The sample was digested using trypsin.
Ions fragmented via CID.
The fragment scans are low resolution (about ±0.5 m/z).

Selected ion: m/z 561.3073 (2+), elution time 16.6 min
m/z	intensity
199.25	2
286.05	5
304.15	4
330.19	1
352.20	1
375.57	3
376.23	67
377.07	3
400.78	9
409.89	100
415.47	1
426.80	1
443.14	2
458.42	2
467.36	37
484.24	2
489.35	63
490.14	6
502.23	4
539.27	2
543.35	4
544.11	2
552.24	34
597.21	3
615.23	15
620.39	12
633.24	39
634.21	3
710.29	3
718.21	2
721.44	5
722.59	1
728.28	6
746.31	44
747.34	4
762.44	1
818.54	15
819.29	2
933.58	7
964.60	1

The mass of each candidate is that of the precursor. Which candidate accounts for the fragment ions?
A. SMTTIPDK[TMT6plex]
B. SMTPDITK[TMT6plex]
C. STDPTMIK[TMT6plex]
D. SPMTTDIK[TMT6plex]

Candidate C.

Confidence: very high
Peak labels:
286.05: b(3)-18
304.15: b(3)
376.23: y(1)
377.07: y(1) 13C
400.78: y(5)-18^2+
409.89: y(5)^2+
458.42: y(6)-18^2+
467.36: y(6)^2+
484.24: b(5)-18
489.35: y(2)
502.23: b(5)
552.24: p-18^2+
615.23: b(6)-18
620.39: y(3)
633.24: b(6)
634.21: b(6) 13C
721.44: y(4)
722.59: y(4) 13C
728.28: b(7)-18
746.31: b(7)
747.34: b(7) 13C
818.54: y(5)
933.58: y(6)